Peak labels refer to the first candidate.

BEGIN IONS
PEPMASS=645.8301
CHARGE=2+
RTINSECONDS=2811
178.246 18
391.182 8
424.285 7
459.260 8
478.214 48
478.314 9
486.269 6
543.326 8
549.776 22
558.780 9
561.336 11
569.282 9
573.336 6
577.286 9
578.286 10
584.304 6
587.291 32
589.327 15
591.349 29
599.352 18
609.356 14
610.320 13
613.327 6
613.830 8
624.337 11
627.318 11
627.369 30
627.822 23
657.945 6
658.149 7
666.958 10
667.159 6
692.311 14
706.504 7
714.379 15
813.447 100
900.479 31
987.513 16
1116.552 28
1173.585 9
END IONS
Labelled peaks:
391.182  y4
478.214  y5
577.286  y6
692.311  y7
486.269  b4
599.352  b5
714.379  b6
813.447  b7
900.479  b8
987.513  b9
1116.552  b10
558.780  b10 2+
1173.585  b11
587.291  b11 2+
549.776  b10-H2O 2+
578.286  b11-H2O 2+
Leading candidate: RLSEIDVSSEGV
P(correct): 0.99
Modifications: none | Calculated mass: 1289.6463 Da | Error: -0.5 ppm | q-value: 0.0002 | Protein's organism: Homo sapiens

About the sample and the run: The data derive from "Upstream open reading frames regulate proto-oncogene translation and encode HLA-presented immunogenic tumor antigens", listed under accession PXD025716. Origin (species): Homo sapiens. Experimental condition: material: CD34-enriched hematopoietic progenitor cells from mobilized blood; clinical group: benign (no hematological malignancy); extract: HLA class I peptides (W6/32 immunoaffinity); method: nano-LC-MS/MS, Orbitrap Fusion Lumos, CID, positive. There was no protease digestion in this experiment. Fragmentation mode: CID.